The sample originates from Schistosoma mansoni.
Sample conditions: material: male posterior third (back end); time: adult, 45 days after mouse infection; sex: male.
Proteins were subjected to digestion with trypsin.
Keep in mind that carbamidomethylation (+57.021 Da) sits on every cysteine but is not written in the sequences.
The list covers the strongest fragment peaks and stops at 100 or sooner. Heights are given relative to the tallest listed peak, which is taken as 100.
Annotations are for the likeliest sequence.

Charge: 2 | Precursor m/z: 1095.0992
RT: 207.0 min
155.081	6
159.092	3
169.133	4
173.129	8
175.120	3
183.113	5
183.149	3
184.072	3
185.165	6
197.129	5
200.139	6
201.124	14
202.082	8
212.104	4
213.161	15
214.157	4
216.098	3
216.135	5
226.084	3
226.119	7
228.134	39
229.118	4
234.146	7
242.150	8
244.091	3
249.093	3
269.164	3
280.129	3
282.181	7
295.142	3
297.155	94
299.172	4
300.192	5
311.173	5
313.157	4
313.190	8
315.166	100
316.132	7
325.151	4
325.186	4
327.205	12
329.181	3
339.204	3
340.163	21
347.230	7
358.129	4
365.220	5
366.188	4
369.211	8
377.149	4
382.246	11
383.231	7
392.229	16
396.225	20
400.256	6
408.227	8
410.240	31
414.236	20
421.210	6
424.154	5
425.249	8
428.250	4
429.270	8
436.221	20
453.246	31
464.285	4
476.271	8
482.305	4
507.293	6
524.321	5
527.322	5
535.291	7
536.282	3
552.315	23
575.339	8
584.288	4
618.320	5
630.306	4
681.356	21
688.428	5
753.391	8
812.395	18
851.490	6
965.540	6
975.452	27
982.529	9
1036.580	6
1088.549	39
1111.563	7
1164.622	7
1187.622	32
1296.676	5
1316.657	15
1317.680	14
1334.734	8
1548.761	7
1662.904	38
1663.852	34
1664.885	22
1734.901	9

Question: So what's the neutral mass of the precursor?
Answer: Neutral mass = 2 × (m/z − 1.00728) = 2188.184 Da.

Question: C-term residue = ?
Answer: The residue is lysine (K).

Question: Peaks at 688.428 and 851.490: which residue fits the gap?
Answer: Here the gap is 163.062, a match for tyrosine (Y) with its residue mass of 163.063.

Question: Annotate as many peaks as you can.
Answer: 234.146 = y(2) +SK | 347.230 = y(3) +I | 476.271 = y(4) +E | 575.339 = y(5) +V | 688.428 = y(6) +L | 851.490 = y(7) +Y | 982.529 = y(8) +M | 1111.563 = y(9) +E | 1662.904 = y(15) | 228.134 = b(2) +LN | 315.166 = b(3) +S | 428.250 = b(4) +I | 527.322 = b(5) +V | 216.135 = y(2)-H2O | 297.155 = b(3)-H2O | 410.240 = b(4)-H2O | 200.139 = a(2) | 400.256 = a(4) | 226.119 = internal-PGA | 282.181 = internal-SIV-H2O | 299.172 = internal-ANL | 300.192 = internal-SIV | 325.186 = internal-VPGA | 327.205 = internal-NLV | 340.163 = internal-PGAN | 414.236 = internal-NSIV | 424.154 = internal-EMY | 453.246 = internal-PGANL | 552.315 = internal-PGANLV

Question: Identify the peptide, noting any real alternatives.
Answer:
  LNSIVPGANLVEMYLVEISK, 0.98

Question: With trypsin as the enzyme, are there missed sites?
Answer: Zero missed sites.

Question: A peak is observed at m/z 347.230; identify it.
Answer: The ion y(3) gives the peak at m/z 347.230; it corresponds to the last 3 residues (ISK), charge 1+.

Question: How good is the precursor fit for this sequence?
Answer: Error +1.1 ppm vs. calculated m/z 1095.0979.

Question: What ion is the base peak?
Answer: m/z 315.166 = b(3); the first 3 residues (LNS), charge 1+.